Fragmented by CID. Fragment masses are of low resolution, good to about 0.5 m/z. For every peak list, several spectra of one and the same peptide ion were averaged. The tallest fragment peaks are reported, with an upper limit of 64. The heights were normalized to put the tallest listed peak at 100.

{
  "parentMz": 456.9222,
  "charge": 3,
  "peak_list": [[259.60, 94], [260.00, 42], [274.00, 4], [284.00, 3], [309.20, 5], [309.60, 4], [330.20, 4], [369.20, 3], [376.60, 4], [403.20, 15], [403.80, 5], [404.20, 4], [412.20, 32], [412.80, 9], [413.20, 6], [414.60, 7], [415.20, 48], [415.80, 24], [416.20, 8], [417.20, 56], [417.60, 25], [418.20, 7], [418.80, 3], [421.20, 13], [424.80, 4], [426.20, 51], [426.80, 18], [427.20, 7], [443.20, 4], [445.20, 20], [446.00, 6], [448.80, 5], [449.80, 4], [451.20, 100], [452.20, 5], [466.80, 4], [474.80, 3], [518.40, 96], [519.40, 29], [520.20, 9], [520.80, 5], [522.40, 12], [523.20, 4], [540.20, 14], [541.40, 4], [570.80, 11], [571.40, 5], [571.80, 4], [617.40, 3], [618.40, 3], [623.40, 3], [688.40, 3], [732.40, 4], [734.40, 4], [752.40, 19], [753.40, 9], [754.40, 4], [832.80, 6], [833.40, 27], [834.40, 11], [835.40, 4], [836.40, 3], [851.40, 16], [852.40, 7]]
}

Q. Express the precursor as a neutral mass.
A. Computed: 1367.745 Da. Method: (m/z − 1.00728) × 3.

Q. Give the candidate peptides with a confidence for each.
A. LDTPLPDVPFVR
Conf.: very strong

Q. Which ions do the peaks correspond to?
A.
274.00 y2
421.20 y3
518.40 y4
259.60 y4 2+
617.40 y5
732.40 y6
415.20 y7 2+
570.80 y10 2+
330.20 b3
540.20 b5
752.40 b7
851.40 b8
426.20 b8 2+
403.20 y3-H2O
833.40 b8-H2O
417.20 b8-H2O 2+
451.20 precursor-H2O 3+
519.40 y4 isotope
753.40 b7 isotope
834.40 b8-H2O isotope
852.40 b8 isotope

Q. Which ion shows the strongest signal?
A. That's precursor-H2O 3+ at m/z 451.20, in other words the whole peptide after loss of water.

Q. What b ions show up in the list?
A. b3, b5, b7 and b8.

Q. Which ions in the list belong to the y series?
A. y2, y3, y4, y5, y6, y7 and y10.